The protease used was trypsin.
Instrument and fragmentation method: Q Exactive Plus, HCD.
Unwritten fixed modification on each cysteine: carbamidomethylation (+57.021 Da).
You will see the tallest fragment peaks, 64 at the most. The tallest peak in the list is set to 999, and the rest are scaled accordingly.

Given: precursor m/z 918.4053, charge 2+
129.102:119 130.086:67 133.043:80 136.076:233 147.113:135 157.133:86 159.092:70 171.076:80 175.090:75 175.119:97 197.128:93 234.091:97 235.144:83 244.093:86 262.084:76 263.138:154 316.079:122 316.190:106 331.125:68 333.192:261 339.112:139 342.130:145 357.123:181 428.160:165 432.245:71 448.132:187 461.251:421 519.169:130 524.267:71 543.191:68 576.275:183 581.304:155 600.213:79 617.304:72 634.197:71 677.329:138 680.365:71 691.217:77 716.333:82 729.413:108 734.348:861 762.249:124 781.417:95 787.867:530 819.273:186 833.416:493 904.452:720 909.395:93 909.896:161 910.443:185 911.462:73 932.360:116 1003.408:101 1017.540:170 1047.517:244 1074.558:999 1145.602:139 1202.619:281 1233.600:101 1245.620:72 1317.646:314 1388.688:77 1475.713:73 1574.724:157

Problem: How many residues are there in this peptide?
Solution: 15 residues in total.

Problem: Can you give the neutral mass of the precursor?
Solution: A neutral mass of 1834.796 Da follows from (m/z − 1.00728) × 2.

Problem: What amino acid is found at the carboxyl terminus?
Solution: Arginine (R)

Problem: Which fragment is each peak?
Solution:
m/z 175.12: y1
m/z 581.30: y5
m/z 680.37: y6
m/z 781.42: y7
m/z 1047.52: y9
m/z 524.27: y9^2+
m/z 1233.60: y10
m/z 617.30: y10^2+
m/z 1574.72: y13
m/z 787.87: y13^2+
m/z 262.08: b2
m/z 133.04: a1
m/z 234.09: a2
m/z 909.40: parent-H2O^2+
m/z 909.90: parent-NH3^2+
m/z 342.13: internal PED
m/z 136.08: immonium Y
m/z 159.09: immonium W

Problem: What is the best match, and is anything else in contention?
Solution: CTPEDWHETVAAYTR (0.99)